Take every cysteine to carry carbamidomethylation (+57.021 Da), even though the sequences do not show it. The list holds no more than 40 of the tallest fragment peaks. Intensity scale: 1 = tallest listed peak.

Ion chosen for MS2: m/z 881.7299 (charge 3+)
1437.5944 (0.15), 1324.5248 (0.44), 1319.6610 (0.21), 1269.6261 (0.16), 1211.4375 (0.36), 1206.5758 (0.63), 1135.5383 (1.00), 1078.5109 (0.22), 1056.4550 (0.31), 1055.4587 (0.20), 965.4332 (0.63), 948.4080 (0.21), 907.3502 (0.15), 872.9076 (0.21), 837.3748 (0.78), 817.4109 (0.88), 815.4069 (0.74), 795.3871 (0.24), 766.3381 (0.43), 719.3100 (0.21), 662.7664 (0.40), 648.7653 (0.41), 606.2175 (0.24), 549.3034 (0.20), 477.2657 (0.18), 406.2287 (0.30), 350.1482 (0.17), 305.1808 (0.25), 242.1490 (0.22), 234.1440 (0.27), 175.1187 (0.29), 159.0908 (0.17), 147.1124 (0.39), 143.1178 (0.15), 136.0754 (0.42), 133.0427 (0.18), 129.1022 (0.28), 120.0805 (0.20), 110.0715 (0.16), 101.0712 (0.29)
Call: YQHYEDASCGLLAGLQACEATASK
Probability: 0.99
Lower-ranked matches: none close
Molecular formula: C111H171N31O40S2 | Calculated mass: 2642.1741 Da | Precursor mass error: -2.4 ppm | Share of listed intensity explained: 67% | From protein: Dystonin (DST, Q03001) | Protein positions: 4046-4069 | Precursor neutral mass: 2642.168 Da
Peak annotations: y1 (147.1124), y2 (234.1440), y3 (305.1808), y4 (406.2287), y5 (477.2657), y7 (766.3381), y8 (837.3748), y9 (965.4332), y10 (1078.5109), y11 (1135.5383), y12 (1206.5758), y13 (1319.6610), b7 (907.3502), b10 (1211.4375), b10++ (606.2175), b11 (1324.5248), b11++ (662.7664), b12 (1437.5944), b12++ (719.3100), y1-H2O (129.1022), y9-NH3 (948.4080), int. LQ (242.1490), imm. Q (101.0712), imm. H (110.0715), imm. C(cam) (133.0427), imm. Y (136.0754)

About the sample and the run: Species: Homo sapiens. Enzyme used for proteolysis: trypsin. Frag. method: HCD.